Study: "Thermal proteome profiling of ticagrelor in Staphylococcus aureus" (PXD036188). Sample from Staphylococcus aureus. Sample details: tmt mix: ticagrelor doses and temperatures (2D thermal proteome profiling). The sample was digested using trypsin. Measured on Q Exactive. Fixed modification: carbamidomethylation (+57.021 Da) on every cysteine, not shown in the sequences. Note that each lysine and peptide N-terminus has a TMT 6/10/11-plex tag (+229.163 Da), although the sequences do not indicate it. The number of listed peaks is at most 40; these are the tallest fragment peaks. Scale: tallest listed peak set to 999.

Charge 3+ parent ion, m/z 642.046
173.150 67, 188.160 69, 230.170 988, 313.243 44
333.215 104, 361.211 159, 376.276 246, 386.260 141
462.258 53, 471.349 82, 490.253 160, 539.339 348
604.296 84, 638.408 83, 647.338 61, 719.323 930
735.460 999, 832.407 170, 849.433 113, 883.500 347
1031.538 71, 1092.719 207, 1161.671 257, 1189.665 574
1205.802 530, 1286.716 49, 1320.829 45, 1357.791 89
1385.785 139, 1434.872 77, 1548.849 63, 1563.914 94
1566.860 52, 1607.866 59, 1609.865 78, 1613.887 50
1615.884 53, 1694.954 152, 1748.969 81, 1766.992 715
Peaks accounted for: y(4) = 735.46 | tag ion = 230.17 | b(4) = 719.32 | b(6) = 1189.67 | y(6) = 1205.80 | y(2) = 539.34 | a(6) = 1161.67 | y(1) = 376.28 | y(5) = 1092.72 | b(5) = 832.41 | b(2) = 490.25 | b(1) = 361.21 | b(8) = 1385.79 | a(1) = 333.22 | y(9) = 1563.91 | a(8) = 1357.79 | b(3) = 604.30 | y(3) = 638.41 | int. IK = 471.35 | y(8) = 1434.87 | b(9) = 1548.85 | a(2) = 462.26 | b(7) = 1286.72 | y(7) = 1320.83
Suggested sequence: MENDIKPVYK (0.99)
Mods: only the fixed ones; Elemental formula: C79[13C]12H149N16[15N]3O23S; Calculated mass: 1923.1108 Da; Explained intensity: 75%; Bond coverage: 9 of 9; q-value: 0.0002; Protein: Carbamoyl phosphate synthase large chain (carB, P63739); Residues: 511-520; Taxon: Staphylococcus aureus; Neutral mass: 1923.116 Da; Order not fixed by the main ion series: none